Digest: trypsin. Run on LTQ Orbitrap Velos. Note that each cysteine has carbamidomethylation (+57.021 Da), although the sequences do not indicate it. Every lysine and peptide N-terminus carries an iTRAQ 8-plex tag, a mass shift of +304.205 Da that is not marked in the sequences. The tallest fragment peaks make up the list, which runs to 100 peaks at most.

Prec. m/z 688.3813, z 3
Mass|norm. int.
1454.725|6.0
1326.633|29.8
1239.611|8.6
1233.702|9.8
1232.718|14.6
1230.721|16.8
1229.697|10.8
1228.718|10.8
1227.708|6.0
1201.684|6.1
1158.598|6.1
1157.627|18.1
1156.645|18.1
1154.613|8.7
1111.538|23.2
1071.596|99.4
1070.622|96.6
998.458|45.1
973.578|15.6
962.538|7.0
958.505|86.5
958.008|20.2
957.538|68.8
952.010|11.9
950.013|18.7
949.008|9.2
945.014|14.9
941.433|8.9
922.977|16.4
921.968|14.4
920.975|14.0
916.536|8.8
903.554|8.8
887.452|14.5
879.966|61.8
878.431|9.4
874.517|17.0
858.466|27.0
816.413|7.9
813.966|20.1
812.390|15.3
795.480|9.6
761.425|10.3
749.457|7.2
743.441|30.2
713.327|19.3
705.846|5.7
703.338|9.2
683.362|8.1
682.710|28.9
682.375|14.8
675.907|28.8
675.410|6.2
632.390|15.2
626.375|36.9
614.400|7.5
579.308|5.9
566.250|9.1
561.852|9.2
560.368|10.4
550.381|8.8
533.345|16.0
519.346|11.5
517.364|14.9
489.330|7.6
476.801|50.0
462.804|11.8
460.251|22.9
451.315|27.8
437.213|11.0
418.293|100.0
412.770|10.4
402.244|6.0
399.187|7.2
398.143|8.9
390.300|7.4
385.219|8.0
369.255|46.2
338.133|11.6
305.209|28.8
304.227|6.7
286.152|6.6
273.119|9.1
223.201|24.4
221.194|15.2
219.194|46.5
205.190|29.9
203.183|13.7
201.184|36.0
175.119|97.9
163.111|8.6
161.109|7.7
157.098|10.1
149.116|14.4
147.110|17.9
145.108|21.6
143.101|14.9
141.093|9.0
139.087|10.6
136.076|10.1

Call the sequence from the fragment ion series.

The neutral mass calculated from the precursor m/z 688.3813 and charge 3+ is 2062.122 Da.

Beginning at water plus a proton (19.018), read the y ions from the C-terminus:
y1 175.119: +156.101 = R
y3 437.213: +262.094 = possibly D + F, or M + M
y4 566.250: +129.037 = E
y5 713.327: +147.077 = F
y6 812.390: +99.063 = V
y7 941.433: +129.043 = E
y8 998.458: +57.025 = G
y9 1111.538: +113.080 = L/I
y10 1239.611: +128.073 = Q
y11 1326.633: +87.022 = S
Between the last y ion and the whole peptide (MH+): 736.50 = K(+304.21) with the terminal +304.21

Reading, N- to C-terminus: KSQLGEVFE<gap 262.094>R (unresolved stretches are given as masses). L = Leu or Ile.

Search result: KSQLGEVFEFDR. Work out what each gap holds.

FD weighs 262.095, for the gap of 262.094.
Peptide mass: 2062.131 Da (calculated).

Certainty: 99%
Peak annotations: y1 at 175.119; y3 at 437.213; y4 at 566.250; y5 at 713.327; y6 at 812.390; y7 at 941.433; y8 at 998.458; y9 at 1111.538; y10 at 1239.611; y11 at 1326.633; b1(2+) at 369.255; b2(2+) at 412.770; b3(2+) at 476.801; b4(2+) at 533.345; b5(2+) at 561.852; b6(2+) at 626.375; b7(2+) at 675.907; b8(2+) at 749.457; b9(2+) at 813.966; b11(2+) at 945.014; y2-NH3 at 273.119; parent-H2O(3+) at 682.375; parent-NH3(3+) at 682.710; tag ion at 305.209